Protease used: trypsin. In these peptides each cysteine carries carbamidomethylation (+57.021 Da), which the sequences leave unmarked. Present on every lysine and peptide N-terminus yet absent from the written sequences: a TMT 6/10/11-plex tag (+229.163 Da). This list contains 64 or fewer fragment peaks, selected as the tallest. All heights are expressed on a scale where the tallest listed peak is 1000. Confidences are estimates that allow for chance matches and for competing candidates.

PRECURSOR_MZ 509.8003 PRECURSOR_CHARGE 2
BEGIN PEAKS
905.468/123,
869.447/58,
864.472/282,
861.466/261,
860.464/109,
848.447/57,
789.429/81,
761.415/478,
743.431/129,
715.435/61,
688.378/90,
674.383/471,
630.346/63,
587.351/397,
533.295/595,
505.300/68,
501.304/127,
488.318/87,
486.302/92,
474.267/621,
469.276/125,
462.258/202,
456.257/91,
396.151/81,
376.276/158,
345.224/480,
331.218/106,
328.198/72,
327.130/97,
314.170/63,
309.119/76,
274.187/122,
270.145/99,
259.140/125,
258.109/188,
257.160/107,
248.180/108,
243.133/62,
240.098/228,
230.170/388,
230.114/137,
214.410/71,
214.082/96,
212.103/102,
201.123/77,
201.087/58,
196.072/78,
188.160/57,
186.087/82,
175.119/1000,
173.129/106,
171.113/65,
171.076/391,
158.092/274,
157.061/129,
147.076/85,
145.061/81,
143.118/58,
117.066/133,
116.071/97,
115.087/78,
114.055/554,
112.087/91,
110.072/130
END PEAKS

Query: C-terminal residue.
Arginine (R).

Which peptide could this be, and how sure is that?
TMAPLTR (confidence 98%)

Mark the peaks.
imm(R-NH3) (112.087), y1-NH3 (158.092), y1 (175.119), whole tag (230.170), y2-NH3 (259.140), b1 (331.218), b2 (462.258), y4-NH3 (469.276), y4 (486.302), a3 (505.300), b3 (533.295), b4 (630.346), y6 (688.378), a5 (715.435), b5 (743.431)

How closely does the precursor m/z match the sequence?
The computed m/z is 509.7995; the error is therefore +1.6 ppm.

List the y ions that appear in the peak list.
y1, y4 and y6.

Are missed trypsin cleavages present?
No site was missed.